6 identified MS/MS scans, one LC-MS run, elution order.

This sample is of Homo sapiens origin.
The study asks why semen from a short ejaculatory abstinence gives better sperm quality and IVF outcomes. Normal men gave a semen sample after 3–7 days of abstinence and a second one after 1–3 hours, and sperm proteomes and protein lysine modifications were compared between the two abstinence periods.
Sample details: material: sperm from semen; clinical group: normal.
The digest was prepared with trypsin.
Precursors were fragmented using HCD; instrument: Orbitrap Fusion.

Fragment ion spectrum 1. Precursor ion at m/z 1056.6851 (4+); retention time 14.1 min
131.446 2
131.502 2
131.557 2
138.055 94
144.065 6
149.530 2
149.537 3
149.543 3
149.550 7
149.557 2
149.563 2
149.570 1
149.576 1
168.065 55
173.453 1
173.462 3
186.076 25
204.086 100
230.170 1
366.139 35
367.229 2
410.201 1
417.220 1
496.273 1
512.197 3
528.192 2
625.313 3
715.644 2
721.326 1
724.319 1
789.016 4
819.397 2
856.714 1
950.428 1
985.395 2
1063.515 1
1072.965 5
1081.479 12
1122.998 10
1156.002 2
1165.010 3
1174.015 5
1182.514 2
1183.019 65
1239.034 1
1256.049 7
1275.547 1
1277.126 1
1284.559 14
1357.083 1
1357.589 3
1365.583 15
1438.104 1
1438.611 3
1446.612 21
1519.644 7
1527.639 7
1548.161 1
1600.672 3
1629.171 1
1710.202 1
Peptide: (tmt)-HEEGHMLNC(cam)TC(cam)FGQGR, glycosylated (about 2061 Da of glycan, composition uncertain), taking the precursor as the M+1 isotope peak (prob. 90%)
Peak annotations:
ion	m/z
y4	417.220
y6	724.319
y8	985.395
b1	367.229
b2	496.273
b3	625.313
b5	819.397
b5 2+	410.201
b6	950.428
b7	1063.515
y13-H2O	1519.644
HexNAc fragment oxonium	138.055
HexNAc fragment oxonium	144.065
HexNAc-2H2O oxonium	168.065
HexNAc-H2O oxonium	186.076
HexNAc oxonium	204.086
HexHexNAc oxonium	366.139
HexHexNAcFuc oxonium	512.197
Hex2HexNAc oxonium	528.192
Y0 3+	721.326
Y1 3+	789.016
Y2 3+	856.714
Y0 2+	1081.479
Y1 2+	1183.019
Y1+Fuc 2+	1256.049
Y2 2+	1284.559
Y2+Fuc 2+	1357.589
Y3 2+	1365.583
Y4 2+	1446.612
Y5 2+	1527.639
tag ion	230.170

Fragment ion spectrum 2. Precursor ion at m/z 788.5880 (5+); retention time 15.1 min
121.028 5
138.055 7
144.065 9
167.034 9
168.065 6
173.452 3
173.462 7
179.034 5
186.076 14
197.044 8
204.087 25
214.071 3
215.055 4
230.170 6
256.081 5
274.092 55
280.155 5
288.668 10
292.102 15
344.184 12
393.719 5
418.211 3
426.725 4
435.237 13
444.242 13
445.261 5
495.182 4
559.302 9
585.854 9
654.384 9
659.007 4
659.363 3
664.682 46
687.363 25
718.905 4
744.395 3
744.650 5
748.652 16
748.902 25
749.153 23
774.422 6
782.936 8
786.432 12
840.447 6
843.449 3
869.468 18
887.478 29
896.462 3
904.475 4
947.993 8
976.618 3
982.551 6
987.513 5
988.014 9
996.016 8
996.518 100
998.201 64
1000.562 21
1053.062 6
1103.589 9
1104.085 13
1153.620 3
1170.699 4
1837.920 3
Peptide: (tmt)-SQNQVTIPSQDQEHGHK(tmt)ENK(tmt) with O-linked sugar of composition HexNAc1Hex1NeuAc2 (+947.323 Da) (unlocalised) (prob. 90%)
Peak annotations:
ion	m/z
y4	976.618
y6	1170.699
y6 2+	585.854
y7 2+	654.384
y8 2+	718.905
y9 2+	782.936
y10 2+	840.447
y11 2+	904.475
y12 2+	947.993
y13 2+	996.518
y13 3+	664.682
y14 2+	1053.062
y15 2+	1103.589
b2	445.261
b3	559.302
b4	687.363
b5	786.432
b6	887.478
b7	1000.562
y9-NH3 2+	774.422
y13-H2O 2+	987.513
y13-NH3 2+	988.014
b6-H2O	869.468
b7-H2O	982.551
a4	659.363
HexNAc fragment oxonium	138.055
HexNAc fragment oxonium	144.065
HexNAc-2H2O oxonium	168.065
HexNAc-H2O oxonium	186.076
HexNAc oxonium	204.087
NeuAc-H2O oxonium	274.092
NeuAc oxonium	292.102
Y0 4+	748.652
tag ion	230.170
Y0 4+ isotope	748.902
Y0 4+ 2nd isotope	749.153
y15 2+ isotope	1104.085

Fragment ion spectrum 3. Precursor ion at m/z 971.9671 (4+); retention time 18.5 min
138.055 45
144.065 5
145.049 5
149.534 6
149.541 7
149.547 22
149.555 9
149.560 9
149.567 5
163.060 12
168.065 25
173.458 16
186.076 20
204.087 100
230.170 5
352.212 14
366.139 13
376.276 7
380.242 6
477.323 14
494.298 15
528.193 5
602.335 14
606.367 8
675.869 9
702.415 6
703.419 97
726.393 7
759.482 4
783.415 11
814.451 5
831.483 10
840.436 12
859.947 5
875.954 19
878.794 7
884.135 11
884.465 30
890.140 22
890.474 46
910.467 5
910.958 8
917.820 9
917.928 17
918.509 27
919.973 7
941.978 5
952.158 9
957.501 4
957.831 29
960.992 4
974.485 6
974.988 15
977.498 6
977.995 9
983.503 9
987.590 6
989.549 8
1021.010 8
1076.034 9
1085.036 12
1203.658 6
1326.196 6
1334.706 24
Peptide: (tmt)-GK(tmt)DLDTDFTNN(HexNAc2Hex5)ASQPETK(tmt) (prob. 90%)
Modified residues: a TMT 6/10/11-plex tag on the N-terminus, a TMT 6/10/11-plex tag on K2, an N-glycan of composition HexNAc2Hex5 on N11 and a TMT 6/10/11-plex tag on K18 | Matched intensity: 72% | Bonds covered: 13 of 17
Peak annotations:
ion	m/z
y1	376.276
y2	477.323
y3	606.367
y4	703.419
y4 2+	352.212
y5	831.483
y6	918.509
y7	989.549
b3	759.482
b3 2+	380.242
b5	987.590
b5 2+	494.298
b7	1203.658
b7 2+	602.335
b8 2+	675.869
b9 2+	726.393
b10 2+	783.415
b11 2+	840.436
b12 2+	875.954
b14 2+	983.503
y5-NH3	814.451
b13-H2O 2+	910.467
b13-NH3 2+	910.958
b14-NH3 2+	974.988
HexNAc fragment oxonium	138.055
HexNAc fragment oxonium	144.065
HexNAc-2H2O oxonium	168.065
HexNAc-H2O oxonium	186.076
HexNAc oxonium	204.087
HexHexNAc oxonium	366.139
Hex2HexNAc oxonium	528.193
Y0 3+	890.140
Y1 3+	957.831
Y0 2+	1334.706
tag ion	230.170
Y0 3+ isotope	890.474

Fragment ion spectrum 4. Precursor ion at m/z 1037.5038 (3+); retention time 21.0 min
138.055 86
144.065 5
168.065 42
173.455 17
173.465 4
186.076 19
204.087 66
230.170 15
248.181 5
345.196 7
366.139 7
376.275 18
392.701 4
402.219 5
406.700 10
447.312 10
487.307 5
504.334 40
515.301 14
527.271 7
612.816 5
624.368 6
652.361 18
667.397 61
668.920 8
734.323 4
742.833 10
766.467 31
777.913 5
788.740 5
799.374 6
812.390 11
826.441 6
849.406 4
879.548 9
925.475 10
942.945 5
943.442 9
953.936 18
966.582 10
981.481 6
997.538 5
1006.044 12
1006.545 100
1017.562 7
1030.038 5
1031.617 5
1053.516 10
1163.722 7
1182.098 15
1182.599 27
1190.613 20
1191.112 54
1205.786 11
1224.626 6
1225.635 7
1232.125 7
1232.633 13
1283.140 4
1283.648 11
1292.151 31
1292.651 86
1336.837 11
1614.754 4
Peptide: (tmt)-DGIHC(cam)LQC(cam)N(HexNAc2Hex2)SSLVYGAK(tmt) (prob. 90%)
Modified residues: a TMT 6/10/11-plex tag on the N-terminus, carbamidomethylation on C5, carbamidomethylation on C8, an N-glycan of composition HexNAc2Hex2 on N9 and a TMT 6/10/11-plex tag on K17 | Matched intensity: 65% | Bonds covered: 14 of 16
Peak annotations:
ion	m/z
y1	376.275
y2	447.312
y3	504.334
y4	667.397
y5	766.467
y6	879.548
y7	966.582
b1	345.196
b2	402.219
b3	515.301
b4	652.361
b5	812.390
b5 2+	406.700
b6	925.475
b7 2+	527.271
b12	1614.754
b12-NH3 2+	799.374
a3	487.307
a4	624.368
HexNAc fragment oxonium	138.055
HexNAc fragment oxonium	144.065
HexNAc-2H2O oxonium	168.065
HexNAc-H2O oxonium	186.076
HexNAc oxonium	204.087
HexHexNAc oxonium	366.139
Y0 2+	1190.613
Y1 2+	1292.151
tag ion	230.170
Y0 2+ isotope	1191.112
Y1 2+ isotope	1292.651

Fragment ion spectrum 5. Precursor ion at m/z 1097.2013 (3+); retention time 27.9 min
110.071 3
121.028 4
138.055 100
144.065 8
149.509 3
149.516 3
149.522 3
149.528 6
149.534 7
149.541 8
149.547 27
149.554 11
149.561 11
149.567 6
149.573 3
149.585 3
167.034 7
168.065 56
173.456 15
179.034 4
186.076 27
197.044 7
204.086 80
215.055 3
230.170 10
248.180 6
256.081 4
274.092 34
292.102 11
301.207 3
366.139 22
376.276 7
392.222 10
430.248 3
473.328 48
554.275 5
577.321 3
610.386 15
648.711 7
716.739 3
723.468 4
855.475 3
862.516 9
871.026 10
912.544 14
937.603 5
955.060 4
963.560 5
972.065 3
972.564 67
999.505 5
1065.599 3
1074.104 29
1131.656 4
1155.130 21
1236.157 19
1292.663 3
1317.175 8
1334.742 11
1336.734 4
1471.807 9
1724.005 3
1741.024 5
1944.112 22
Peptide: (tmt)-AEFN(HexNAc3Hex4NeuAc1)ITLIHPK(tmt) (prob. 90%)
Modified residues: a TMT 6/10/11-plex tag on the N-terminus, an N-glycan of composition HexNAc3Hex4NeuAc1 on N4 and a TMT 6/10/11-plex tag on K11 | Matched intensity: 73% | Bonds covered: 8 of 10
Peak annotations:
ion	m/z
y1	376.276
y2	473.328
y3	610.386
y4	723.468
y6	937.603
b1	301.207
b2	430.248
b3	577.321
b8	1131.656
HexNAc fragment oxonium	138.055
HexNAc fragment oxonium	144.065
HexNAc-2H2O oxonium	168.065
HexNAc-H2O oxonium	186.076
HexNAc oxonium	204.086
NeuAc-H2O oxonium	274.092
NeuAc oxonium	292.102
HexHexNAc oxonium	366.139
Y1 3+	648.711
Y0 2+	871.026
Y1 2+	972.564
Y2 2+	1074.104
Y3 2+	1155.130
Y4 2+	1236.157
Y5 2+	1317.175
Y0	1741.024
Y1	1944.112
immonium H	110.071
tag ion	230.170

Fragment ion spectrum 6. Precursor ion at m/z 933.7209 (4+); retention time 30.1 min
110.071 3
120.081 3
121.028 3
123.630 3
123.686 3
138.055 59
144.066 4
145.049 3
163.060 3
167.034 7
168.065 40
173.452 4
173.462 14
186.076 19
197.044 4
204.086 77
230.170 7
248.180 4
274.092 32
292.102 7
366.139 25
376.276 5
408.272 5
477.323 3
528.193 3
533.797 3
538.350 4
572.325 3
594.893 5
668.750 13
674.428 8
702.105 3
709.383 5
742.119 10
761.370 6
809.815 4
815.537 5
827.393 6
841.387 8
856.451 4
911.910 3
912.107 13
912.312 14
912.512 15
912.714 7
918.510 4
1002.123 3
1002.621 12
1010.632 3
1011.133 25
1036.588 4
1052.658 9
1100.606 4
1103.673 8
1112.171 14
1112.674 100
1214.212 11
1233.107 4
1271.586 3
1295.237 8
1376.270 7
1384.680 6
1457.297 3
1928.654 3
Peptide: (tmt)-K(tmt)LDFIILN(HexNAc3Hex5NeuAc1)ETK(tmt) (prob. 90%)
Modified residues: a TMT 6/10/11-plex tag on the N-terminus, a TMT 6/10/11-plex tag on K1, an N-glycan of composition HexNAc3Hex5NeuAc1 on N8 and a TMT 6/10/11-plex tag on K11 | Matched intensity: 67% | Bonds covered: 5 of 10
Peak annotations:
ion	m/z
y1	376.276
y2	477.323
b3	815.537
b3 2+	408.272
b5 2+	538.350
b6 2+	594.893
HexNAc fragment oxonium	138.055
HexNAc fragment oxonium	144.066
HexNAc-2H2O oxonium	168.065
HexNAc-H2O oxonium	186.076
HexNAc oxonium	204.086
NeuAc-H2O oxonium	274.092
NeuAc oxonium	292.102
HexHexNAc oxonium	366.139
Hex2HexNAc oxonium	528.193
Y0 3+	674.428
Y1 3+	742.119
Y2 3+	809.815
Y0 2+	1011.133
Y1 2+	1112.674
Y2 2+	1214.212
Y3 2+	1295.237
Y4 2+	1376.270
Y5 2+	1457.297
immonium F	120.081
tag ion	230.170